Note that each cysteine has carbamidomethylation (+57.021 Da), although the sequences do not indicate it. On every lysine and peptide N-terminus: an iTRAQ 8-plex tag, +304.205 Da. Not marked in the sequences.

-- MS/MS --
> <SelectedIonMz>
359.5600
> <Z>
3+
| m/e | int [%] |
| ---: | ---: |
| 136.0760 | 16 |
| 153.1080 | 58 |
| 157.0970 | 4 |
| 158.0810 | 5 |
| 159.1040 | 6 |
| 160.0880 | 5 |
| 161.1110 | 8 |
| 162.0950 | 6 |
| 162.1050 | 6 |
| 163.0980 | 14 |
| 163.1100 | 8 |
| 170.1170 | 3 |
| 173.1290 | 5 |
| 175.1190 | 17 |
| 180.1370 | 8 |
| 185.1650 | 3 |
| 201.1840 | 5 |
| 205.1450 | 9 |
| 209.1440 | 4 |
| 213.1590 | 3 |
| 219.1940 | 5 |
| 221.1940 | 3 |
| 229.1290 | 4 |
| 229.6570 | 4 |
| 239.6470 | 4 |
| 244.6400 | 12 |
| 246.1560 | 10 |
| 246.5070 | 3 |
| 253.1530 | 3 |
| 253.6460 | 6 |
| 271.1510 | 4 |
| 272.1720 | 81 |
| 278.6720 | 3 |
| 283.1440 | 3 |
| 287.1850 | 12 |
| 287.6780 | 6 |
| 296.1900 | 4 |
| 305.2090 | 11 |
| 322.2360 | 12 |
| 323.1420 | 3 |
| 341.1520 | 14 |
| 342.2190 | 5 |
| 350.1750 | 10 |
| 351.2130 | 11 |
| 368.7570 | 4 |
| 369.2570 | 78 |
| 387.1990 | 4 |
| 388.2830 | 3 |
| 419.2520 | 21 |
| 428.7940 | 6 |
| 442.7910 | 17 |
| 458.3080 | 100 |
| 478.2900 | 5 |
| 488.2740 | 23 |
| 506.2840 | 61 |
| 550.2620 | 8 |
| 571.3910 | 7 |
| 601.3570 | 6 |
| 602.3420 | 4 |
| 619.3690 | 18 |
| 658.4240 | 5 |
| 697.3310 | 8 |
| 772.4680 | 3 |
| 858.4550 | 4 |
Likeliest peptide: NSIVIAR [98%]
Theoretical neutral mass: 1075.6656 Da
Precursor error: -6.9 ppm
Cleavages seen: 5 of 6
Source protein: Pyruvate kinase (PK4, Q2TSW7)
Position in protein: 386-392
Taxon: Phaeodactylum tricornutum
Measured neutral mass: 1075.658 Da
Fragment ions: 175.12 [y1] | 229.13 [y2-NH3] | 229.66 [y4++] | 246.16 [y2] | 305.21 [tag ion] | 419.25 [b1] | 458.31 [y4] | 478.29 [a2] | 488.27 [b2-H2O] | 506.28 [b2] | 571.39 [y5] | 601.36 [b3-H2O] | 602.34 [b3-NH3] | 619.37 [b3] | 658.42 [y6]

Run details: The sample originates from Phaeodactylum tricornutum. Sample details: material: cells. The sample was digested using trypsin. Run on LTQ Orbitrap Velos.